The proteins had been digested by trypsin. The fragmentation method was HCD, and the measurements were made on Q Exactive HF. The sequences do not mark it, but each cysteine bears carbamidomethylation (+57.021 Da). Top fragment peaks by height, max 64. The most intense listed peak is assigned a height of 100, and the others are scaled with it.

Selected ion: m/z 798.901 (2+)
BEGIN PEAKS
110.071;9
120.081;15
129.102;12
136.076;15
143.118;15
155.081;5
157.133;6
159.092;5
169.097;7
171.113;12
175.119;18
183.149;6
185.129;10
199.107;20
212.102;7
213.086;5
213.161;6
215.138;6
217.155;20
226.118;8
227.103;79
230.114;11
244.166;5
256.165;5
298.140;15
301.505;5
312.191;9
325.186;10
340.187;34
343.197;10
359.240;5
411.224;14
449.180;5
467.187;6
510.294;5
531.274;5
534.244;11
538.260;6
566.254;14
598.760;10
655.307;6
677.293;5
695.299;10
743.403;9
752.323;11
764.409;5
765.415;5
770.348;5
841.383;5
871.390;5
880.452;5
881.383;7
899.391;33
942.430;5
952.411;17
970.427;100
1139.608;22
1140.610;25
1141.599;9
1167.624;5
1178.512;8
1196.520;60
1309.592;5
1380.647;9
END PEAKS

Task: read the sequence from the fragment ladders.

The neutral mass calculated from the precursor m/z 798.901 and charge 2+ is 1595.787 Da.

b ladder, starting at 1.007 for a proton, read from the N-terminus:
b ion 467.187: +466.180 = an unassigned stretch
b ion 566.254: +99.067 = V
b ion 695.299: +129.045 = E
b ion 752.323: +57.024 = G
b ion 899.391: +147.068 = F
b ion 970.427: +71.036 = A
b ion 1196.520: +226.093 = a mass that would fit E + P
b ion 1309.592: +113.072 = L/I
b ion 1380.647: +71.055 = A
Interval from the last b ion to the full peptide (MH+ less H2O): 198.14 = a mass that would fit V + V

Partial sequence: {466.180}VEGFA{226.093}LA{198.14}. Mass does not tell L from I, so L stands for either.

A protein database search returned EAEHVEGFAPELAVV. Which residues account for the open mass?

466.180 = EAEH (calculated 466.181)
226.093 = PE (calculated 226.095)
198.14 = VV (calculated 198.137)
Total: 1595.783 Da calculated, 1595.787 Da from the precursor.

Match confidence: near certain, 99%
Annotation:
217.16 → y2+
467.19 → b4+
566.25 → b5+
695.30 → b6+
752.32 → b7+
899.39 → b8+
970.43 → b9+
534.24 → b10++
1196.52 → b11+
598.76 → b11++
1309.59 → b12+
655.31 → b12++
1380.65 → b13+
449.18 → b4-H2O+
677.29 → b6-H2O+
881.38 → b8-H2O+
952.41 → b9-H2O+
1178.51 → b11-H2O+
538.26 → a5+
871.39 → a8+
942.43 → a9+
143.12 → internal AV-CO
157.13 → internal LA-CO
169.10 → internal AP
171.11 → internal AV
185.13 → internal LA
199.11 → internal PE-CO
227.10 → internal PE
298.14 → internal APE
340.19 → internal PEL
411.22 → internal APEL
510.29 → internal PELAV
110.07 → immonium H
120.08 → immonium F